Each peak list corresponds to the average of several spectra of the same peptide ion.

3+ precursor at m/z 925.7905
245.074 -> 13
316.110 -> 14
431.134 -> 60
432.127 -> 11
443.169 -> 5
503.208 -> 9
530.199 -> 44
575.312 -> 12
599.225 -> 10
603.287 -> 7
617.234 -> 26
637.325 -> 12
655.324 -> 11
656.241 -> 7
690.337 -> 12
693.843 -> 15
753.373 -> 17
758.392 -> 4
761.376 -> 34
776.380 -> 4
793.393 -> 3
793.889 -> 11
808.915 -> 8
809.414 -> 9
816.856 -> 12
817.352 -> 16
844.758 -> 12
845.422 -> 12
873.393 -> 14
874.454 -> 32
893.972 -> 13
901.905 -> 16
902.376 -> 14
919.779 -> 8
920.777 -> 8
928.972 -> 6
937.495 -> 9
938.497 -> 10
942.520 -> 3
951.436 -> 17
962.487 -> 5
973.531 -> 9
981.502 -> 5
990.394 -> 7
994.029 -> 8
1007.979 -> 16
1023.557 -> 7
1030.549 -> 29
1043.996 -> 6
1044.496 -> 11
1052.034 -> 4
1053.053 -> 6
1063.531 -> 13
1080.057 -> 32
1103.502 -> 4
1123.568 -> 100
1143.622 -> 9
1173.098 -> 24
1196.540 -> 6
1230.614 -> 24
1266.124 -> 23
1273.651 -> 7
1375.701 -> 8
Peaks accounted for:
- 575.312: y4
- 690.337: y5
- 761.376: y6
- 874.454: y7
- 973.531: y8
- 1030.549: y9
- 1143.622: y10
- 758.392: y13^2+
- 808.915: y14^2+
- 893.972: y16^2+
- 937.495: y17^2+
- 994.029: y18^2+
- 1080.057: y20^2+
- 1123.568: y21^2+
- 1173.098: y22^2+
- 1230.614: y23^2+
- 1266.124: y24^2+
- 245.074: b2
- 316.110: b3
- 431.134: b4
- 530.199: b5
- 617.234: b6
- 902.376: b9
- 816.856: b16^2+
- 873.393: b17^2+
- 901.905: b18^2+
- 951.436: b19^2+
- 1007.979: b20^2+
- 928.972: y17-NH3^2+
- 599.225: b6-H2O
- 656.241: b7-H2O
- 919.779: precursor-H2O^3+
- 809.414: y14^2+ isotope
- 817.352: b16^2+ isotope
Hits: {"DEADVSGDLSGLTDKELGVLADWEIK": 0.99}
Modified residues: none

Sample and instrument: Organism: Zea mays. Fragmentation type: CID.